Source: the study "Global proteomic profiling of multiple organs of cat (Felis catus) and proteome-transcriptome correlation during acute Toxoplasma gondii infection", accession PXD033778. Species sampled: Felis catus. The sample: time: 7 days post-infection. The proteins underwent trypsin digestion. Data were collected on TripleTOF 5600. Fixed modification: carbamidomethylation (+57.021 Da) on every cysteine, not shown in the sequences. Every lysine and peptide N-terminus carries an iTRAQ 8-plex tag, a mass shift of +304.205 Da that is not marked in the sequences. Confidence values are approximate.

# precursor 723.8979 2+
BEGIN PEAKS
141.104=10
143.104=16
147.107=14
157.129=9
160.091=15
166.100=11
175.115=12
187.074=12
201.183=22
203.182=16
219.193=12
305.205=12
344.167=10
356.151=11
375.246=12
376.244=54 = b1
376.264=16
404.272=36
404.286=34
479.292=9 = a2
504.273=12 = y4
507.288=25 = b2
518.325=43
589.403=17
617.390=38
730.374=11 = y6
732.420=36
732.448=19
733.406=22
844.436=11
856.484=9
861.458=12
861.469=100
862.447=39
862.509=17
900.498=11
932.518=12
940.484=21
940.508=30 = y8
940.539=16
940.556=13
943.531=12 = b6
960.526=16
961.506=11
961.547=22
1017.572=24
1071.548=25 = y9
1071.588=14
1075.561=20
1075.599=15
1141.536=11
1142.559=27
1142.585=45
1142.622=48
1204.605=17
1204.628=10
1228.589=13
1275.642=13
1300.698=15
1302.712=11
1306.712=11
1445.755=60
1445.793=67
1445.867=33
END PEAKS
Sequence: AMPLPEEVTR, probability 90%
Calculated mass: 1445.7855 Da
Share of listed intensity explained: 13%
Bonds covered: 4 of 9
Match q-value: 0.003
Residues whose order the peaks leave open: P3-L4, P5-E6, E7-R10